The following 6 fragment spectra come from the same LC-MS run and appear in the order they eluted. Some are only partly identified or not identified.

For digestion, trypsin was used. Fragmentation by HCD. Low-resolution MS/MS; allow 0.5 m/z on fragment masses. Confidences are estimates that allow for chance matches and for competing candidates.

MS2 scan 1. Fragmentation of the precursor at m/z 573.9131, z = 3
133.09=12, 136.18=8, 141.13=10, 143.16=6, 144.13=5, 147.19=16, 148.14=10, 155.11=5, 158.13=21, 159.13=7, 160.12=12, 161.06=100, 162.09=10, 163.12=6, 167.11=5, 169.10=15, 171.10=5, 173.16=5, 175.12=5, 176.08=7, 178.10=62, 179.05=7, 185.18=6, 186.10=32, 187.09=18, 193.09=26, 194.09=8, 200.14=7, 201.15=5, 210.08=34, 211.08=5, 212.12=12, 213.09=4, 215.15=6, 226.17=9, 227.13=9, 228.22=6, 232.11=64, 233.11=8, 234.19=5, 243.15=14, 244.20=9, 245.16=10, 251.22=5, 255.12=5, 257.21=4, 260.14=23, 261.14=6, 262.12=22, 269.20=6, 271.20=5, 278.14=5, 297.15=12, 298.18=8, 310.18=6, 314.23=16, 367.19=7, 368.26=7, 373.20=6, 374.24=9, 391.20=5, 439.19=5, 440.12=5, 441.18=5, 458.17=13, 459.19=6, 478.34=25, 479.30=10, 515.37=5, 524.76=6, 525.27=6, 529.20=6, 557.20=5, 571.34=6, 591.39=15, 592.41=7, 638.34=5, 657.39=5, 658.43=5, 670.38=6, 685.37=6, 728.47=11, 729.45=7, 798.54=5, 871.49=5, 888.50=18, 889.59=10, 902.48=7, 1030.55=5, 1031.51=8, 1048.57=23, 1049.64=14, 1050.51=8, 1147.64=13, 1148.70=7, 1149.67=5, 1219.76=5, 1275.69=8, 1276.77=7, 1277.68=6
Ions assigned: y_1+ at 147.19 | a_1+ at 161.06 | a_2+ at 232.11 | y_2-NH3+ at 245.16 | b_2+ at 260.14 | y_2+ at 262.12 | y_7+++ at 297.15 | b_3+ at 374.24 | y_3+ at 391.20 | y_4+ at 478.34 | y_4+ isotope at 479.30 | y_5+ at 591.39 | y_5+ isotope at 592.41 | y_11++ at 638.34 | y_6+ at 728.47 | y_6+ isotope at 729.45 | y_7-NH3+ at 871.49 | y_7+ at 888.50 | y_7+ isotope at 889.59 | y_8-H2O+ at 1030.55 | y_8-NH3+ at 1031.51 | y_8+ at 1048.57 | y_8+ isotope at 1049.64 | y_9+ at 1147.64 | y_9+ isotope at 1148.70 | y_11+ at 1275.69 | y_11+ isotope at 1276.77
Peptide matches:
* [Carbamidomethyl]-MANAGAVC[Carbamidomethyl]C[Carbamidomethyl]HLSEDK (0.60)
* M[Carbamidomethyl]ANAGAVC[Carbamidomethyl]C[Carbamidomethyl]HLSEDK (0.10)
The fragments leave the site open.

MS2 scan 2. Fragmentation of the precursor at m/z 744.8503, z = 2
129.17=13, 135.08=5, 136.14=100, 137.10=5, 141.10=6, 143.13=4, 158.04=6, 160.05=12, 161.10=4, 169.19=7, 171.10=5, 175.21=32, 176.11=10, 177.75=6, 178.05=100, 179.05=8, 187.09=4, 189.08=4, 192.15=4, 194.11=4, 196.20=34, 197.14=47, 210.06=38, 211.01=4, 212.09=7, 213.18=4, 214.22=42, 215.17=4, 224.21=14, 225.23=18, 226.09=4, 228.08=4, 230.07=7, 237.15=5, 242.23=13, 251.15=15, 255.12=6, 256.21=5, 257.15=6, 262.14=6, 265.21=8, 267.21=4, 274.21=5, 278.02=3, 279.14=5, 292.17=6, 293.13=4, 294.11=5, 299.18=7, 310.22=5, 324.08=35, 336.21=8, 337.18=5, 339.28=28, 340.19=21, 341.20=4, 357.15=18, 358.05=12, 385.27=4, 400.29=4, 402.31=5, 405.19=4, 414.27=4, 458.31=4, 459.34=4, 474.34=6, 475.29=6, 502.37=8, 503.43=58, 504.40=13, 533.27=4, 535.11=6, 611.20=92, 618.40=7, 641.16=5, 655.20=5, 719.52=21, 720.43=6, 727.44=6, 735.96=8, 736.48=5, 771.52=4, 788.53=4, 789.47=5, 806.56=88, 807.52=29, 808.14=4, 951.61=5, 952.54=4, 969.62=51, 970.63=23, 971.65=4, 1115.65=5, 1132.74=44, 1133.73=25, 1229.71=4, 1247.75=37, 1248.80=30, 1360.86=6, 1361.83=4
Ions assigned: immonium Y at 136.14 | y_1+ at 175.21 | a_2+ at 214.22 | b_2-H2O+ at 224.21 | b_2-NH3+ at 225.23 | b_2+ at 242.23 | y_2+ at 274.21 | b_3-H2O+ at 339.28 | b_3+ at 357.15 | y_3+ at 402.31 | b_4-H2O+ at 502.37 | y_4+ at 503.43 | y_4+ isotope at 504.40 | y_5+ at 618.40 | y_6+ at 719.52 | y_6+ isotope at 720.43 | p-H2O++ at 735.96 | y_7-H2O+ at 788.53 | y_7-NH3+ at 789.47 | y_7+ at 806.56 | y_7+ isotope at 807.52 | y_8-H2O+ at 951.61 | y_8+ at 969.62 | y_8+ isotope at 970.63 | y_9-NH3+ at 1115.65 | y_9+ at 1132.74 | y_9+ isotope at 1133.73 | y_10-H2O+ at 1229.71 | y_10+ at 1247.75 | y_10+ isotope at 1248.80 | y_11+ at 1360.86 | y_11+ isotope at 1361.83
Peptide matches:
* QLDYYSTDTQVR (0.99)
Modifications: none; Termini: one end was not made by the enzyme

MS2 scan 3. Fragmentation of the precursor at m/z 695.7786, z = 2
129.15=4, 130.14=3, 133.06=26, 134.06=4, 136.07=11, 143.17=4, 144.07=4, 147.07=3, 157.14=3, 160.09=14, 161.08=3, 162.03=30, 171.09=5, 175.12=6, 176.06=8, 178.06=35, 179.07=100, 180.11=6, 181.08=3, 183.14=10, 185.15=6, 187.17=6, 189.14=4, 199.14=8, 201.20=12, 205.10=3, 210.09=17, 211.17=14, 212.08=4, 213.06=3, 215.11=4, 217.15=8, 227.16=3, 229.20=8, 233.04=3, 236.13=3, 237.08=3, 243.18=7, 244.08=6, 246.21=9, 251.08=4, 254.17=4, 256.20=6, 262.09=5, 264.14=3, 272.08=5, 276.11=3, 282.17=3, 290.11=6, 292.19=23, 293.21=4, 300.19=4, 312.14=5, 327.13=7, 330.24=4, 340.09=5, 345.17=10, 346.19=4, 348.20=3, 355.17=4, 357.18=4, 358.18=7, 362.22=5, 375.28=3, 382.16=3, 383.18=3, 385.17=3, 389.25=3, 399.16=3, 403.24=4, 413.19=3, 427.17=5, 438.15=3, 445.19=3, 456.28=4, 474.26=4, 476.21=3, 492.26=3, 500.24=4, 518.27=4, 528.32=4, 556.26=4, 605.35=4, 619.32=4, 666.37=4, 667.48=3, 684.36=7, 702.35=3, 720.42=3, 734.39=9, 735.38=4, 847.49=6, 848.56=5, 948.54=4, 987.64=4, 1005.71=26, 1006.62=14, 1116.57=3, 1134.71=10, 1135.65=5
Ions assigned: immonium Y at 136.07 | y_1-NH3+ at 162.03 | y_1+ at 179.07 | a_2+ at 201.20 | b_2+ at 229.20 | y_2+ at 292.19 | a_3+ at 330.24 | b_3-H2O+ at 340.09 | b_3+ at 358.18 | y_3-H2O+ at 403.24 | b_4-H2O+ at 500.24 | b_4+ at 518.27 | b_5+ at 619.32 | b_6-H2O+ at 702.35 | b_6+ at 720.42
Peptide matches:
* EVEC[Carbamidomethyl]TTYSEIC[Carbamidomethyl] (0.99)
Modifications: carbamidomethylation on C4 and carbamidomethylation on C11; Termini: one end was not made by the enzyme

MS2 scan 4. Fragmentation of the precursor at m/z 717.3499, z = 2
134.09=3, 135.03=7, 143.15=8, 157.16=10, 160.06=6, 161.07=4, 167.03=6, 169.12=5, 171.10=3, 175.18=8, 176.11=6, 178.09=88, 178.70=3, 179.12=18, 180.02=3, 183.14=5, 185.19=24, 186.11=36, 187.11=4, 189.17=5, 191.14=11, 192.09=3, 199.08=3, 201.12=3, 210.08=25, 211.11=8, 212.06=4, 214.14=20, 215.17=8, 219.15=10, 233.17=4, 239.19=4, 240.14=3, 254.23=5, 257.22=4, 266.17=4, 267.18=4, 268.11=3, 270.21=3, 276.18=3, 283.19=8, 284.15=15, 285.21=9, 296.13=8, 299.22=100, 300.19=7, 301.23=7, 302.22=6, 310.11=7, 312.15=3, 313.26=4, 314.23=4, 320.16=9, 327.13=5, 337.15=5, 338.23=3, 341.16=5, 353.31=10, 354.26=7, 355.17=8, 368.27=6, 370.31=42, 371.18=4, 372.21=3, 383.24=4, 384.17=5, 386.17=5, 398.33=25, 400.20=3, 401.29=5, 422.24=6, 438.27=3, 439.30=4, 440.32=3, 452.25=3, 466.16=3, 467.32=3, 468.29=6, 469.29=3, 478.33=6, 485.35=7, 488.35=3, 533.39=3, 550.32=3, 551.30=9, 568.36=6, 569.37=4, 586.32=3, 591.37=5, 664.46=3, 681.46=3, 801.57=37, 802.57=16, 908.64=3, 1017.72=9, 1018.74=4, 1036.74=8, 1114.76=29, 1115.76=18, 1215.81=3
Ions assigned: y_1-H2O+ at 157.16 | y_1+ at 175.18 | a_2+ at 191.14 | b_2-H2O+ at 201.12 | b_2+ at 219.15 | b_3+ at 320.16 | y_4+ at 478.33 | y_5+ at 591.37 | y_7+ at 801.57 | y_7+ isotope at 802.57 | y_9+ at 1017.72 | y_9+ isotope at 1018.74 | y_10+ at 1114.76 | y_10+ isotope at 1115.76
Peptide matches:
* SMTPSEPIITSDR (0.80)

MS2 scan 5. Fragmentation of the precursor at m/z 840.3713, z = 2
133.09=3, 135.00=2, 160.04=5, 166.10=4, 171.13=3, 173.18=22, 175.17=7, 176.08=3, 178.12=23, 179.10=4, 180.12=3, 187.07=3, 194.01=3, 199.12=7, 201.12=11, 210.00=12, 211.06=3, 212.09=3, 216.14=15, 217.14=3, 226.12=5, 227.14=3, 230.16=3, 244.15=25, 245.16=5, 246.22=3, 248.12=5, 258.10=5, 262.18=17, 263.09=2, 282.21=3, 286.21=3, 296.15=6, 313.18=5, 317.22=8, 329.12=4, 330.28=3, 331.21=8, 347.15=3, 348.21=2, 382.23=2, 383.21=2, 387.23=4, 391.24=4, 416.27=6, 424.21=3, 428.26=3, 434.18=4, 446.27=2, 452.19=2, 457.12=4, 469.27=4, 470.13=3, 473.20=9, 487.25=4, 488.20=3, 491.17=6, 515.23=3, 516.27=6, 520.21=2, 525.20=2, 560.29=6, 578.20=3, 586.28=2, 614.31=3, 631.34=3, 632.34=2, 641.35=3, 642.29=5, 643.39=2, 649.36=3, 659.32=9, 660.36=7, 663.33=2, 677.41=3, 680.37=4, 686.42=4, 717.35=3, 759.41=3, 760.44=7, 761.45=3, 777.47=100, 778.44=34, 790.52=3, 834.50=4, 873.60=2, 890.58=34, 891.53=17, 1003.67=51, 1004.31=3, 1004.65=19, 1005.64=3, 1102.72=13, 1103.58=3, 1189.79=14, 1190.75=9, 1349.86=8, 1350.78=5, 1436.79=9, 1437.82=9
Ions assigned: y_1+ at 175.17 | a_2+ at 216.14 | b_2-H2O+ at 226.12 | b_2+ at 244.15 | y_2+ at 262.18 | b_3-H2O+ at 313.18 | b_3+ at 331.21 | y_3+ at 391.24 | b_4-H2O+ at 473.20 | b_4+ at 491.17 | b_5-H2O+ at 560.29 | b_5+ at 578.20 | a_6+ at 649.36 | b_6-H2O+ at 659.32 | y_5-NH3+ at 663.33 | b_6+ at 677.41 | y_5+ at 680.37 | y_6-H2O+ at 759.41 | y_6-NH3+ at 760.44 | y_6-NH3+ isotope at 761.45 | y_6+ at 777.47 | y_6+ isotope at 778.44 | b_7+ at 790.52 | y_7-NH3+ at 873.60 | y_7+ at 890.58 | y_7+ isotope at 891.53 | y_8+ at 1003.67 | y_9+ at 1102.72 | y_9+ isotope at 1103.58 | y_10+ at 1189.79 | y_10+ isotope at 1190.75 | y_11+ at 1349.86 | y_11+ isotope at 1350.78 | y_12+ at 1436.79 | y_12+ isotope at 1437.82
Peptide matches:
* [Carbamidomethyl]-GESC[Carbamidomethyl]SVLLPC[Carbamidomethyl]EESR (0.60)
* GE[Carbamidomethyl]SC[Carbamidomethyl]SVLLPC[Carbamidomethyl]EESR (0.15)
The fragments leave the site open.

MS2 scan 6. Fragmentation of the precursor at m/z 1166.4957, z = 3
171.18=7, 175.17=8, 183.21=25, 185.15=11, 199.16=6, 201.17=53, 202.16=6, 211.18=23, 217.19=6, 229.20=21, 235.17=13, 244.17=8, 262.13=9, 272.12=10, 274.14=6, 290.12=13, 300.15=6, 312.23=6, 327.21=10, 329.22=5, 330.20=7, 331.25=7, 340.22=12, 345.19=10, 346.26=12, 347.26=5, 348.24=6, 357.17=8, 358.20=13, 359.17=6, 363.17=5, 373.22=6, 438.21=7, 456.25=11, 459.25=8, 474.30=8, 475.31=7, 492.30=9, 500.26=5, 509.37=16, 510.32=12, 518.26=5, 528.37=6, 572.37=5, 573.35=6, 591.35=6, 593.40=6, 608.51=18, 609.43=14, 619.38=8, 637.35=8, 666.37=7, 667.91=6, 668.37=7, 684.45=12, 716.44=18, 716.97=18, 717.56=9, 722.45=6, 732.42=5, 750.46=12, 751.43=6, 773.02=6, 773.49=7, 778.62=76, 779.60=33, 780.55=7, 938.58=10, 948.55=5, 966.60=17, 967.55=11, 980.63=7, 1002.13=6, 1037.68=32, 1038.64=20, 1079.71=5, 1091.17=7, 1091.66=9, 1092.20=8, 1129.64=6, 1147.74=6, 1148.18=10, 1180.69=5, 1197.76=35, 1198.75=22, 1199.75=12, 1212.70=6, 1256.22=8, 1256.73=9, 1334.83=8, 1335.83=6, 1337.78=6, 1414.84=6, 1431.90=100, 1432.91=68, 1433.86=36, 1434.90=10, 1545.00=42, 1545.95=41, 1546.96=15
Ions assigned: y_1+ at 175.17 | a_2+ at 201.17 | b_2-H2O+ at 211.18 | b_2+ at 229.20 | b_3-H2O+ at 340.22 | y_3+ at 346.26 | b_3+ at 358.20 | y_4-NH3+ at 492.30 | b_4-H2O+ at 500.26 | y_4+ at 509.37 | b_4+ at 518.26 | y_5+ at 608.51 | b_5+ at 619.38 | y_13++ at 716.44 | y_14++ at 773.02 | y_7+ at 778.62 | y_7+ isotope at 779.60 | y_16-H2O++ at 938.58 | y_9+ at 980.63 | y_10+ at 1037.68 | y_10+ isotope at 1038.64 | y_11-NH3+ at 1180.69 | y_11+ at 1197.76 | y_11+ isotope at 1198.75 | b_10+ at 1212.70 | y_12+ at 1334.83 | y_12+ isotope at 1335.83 | y_13-NH3+ at 1414.84 | y_13+ at 1431.90 | y_13+ isotope at 1432.91 | y_14+ at 1545.00 | y_14+ isotope at 1545.95
Peptide matches:
* EVEC[Carbamidomethyl]TTYSEIC[Carbamidomethyl]TME[Carbamidomethyl]YLPHC[Carbamidomethyl]GSDGIVYGNR (0.25)
* EVEC[Carbamidomethyl]TTYSEIC[Carbamidomethyl]TM[Carbamidomethyl]EYLPHC[Carbamidomethyl]GSDGIVYGNR (0.20)
* EVEC[Carbamidomethyl]TTYSEIC[Carbamidomethyl]TM[Carbamidomethyl]EYIPHC[Carbamidomethyl]GSDGIVYGNR (0.20)
* EVEC[Carbamidomethyl]TTYSE[Carbamidomethyl]IC[Carbamidomethyl]TMEYLPHC[Carbamidomethyl]GSDGIVYGNR (0.05)